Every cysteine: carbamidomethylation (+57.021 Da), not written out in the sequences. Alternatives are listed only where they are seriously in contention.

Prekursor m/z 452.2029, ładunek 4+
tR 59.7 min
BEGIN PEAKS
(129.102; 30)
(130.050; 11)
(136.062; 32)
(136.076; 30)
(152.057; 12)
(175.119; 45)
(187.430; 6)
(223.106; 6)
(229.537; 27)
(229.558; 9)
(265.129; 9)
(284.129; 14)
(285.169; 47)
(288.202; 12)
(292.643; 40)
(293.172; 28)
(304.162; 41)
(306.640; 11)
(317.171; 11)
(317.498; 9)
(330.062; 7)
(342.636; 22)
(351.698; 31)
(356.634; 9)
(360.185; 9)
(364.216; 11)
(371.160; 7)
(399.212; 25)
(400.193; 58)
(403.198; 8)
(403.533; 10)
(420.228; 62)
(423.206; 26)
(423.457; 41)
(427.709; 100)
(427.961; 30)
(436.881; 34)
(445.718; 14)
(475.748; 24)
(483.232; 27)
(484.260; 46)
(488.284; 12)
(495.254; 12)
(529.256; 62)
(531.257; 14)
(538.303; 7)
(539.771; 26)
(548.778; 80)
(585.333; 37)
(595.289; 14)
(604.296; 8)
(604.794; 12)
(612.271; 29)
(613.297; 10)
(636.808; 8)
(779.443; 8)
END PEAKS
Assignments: 175.12 y1, 304.16 y2, 351.70 y5²⁺, 420.23 y6²⁺, 484.26 y7²⁺, 548.78 y8²⁺, 613.30 y9²⁺, 285.17 b2, 400.19 b3, 475.75 y7-NH3²⁺, 539.77 y8-H2O²⁺, 604.30 y9-H2O²⁺, 483.23 b4-H3PO4, 612.27 b5-H3PO4, 306.64 b5-H3PO4²⁺, 371.16 b6-H3PO4²⁺, 427.71 p-H3PO4⁴⁺, 427.96 p-H3PO4⁴⁺ M+1
Suggested sequence: RQDT(ph)EEQHRLEER
Match confidence: very strong, 99%
Elemental formula: C68H113N26O30P; Calculated mass: 1804.7854 Da; Intensity explained: 50%; Bond coverage: 9 of 12; Source protein: Transcellular chaperone signaling (X)cross tissue (txt-13, H2FLG7)

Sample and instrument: Organism of origin: Caenorhabditis elegans. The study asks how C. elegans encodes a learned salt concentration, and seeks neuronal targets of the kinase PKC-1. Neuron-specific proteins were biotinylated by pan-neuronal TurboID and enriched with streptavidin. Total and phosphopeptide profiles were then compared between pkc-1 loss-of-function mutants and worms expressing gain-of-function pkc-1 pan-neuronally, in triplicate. Experimental condition: material: whole animals, neuronal proteins labelled by TurboID; genotype: pkc-1(nj3) loss of function; pan-neuronal TurboID; time: young adult; extract: streptavidin-enriched proteins, phosphopeptides. The proteins underwent trypsin digestion. The measurements used Q Exactive HF as the mass spectrometer and HCD for fragmentation.